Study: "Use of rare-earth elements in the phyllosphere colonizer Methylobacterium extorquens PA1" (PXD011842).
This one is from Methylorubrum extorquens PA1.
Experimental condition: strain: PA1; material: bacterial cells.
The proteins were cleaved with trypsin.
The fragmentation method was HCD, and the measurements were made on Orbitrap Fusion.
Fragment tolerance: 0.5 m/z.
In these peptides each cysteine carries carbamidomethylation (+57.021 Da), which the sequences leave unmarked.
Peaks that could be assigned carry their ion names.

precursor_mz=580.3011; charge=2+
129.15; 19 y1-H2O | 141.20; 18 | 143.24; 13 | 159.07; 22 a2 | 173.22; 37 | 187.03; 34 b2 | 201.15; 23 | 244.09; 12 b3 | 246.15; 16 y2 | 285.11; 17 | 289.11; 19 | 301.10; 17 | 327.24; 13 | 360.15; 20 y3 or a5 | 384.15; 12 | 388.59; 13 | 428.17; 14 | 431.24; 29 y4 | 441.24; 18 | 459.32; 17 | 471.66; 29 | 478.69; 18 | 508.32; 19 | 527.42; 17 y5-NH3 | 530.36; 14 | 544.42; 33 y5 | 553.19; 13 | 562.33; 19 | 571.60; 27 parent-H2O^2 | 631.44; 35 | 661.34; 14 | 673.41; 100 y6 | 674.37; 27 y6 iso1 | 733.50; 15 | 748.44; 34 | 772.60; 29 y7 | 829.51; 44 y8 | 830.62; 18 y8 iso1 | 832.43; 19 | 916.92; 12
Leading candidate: ADGSGVELANVK - 99%
Calculated mass: 1158.5881 Da
Mass error: -0.4 ppm
Matched intensity: 49%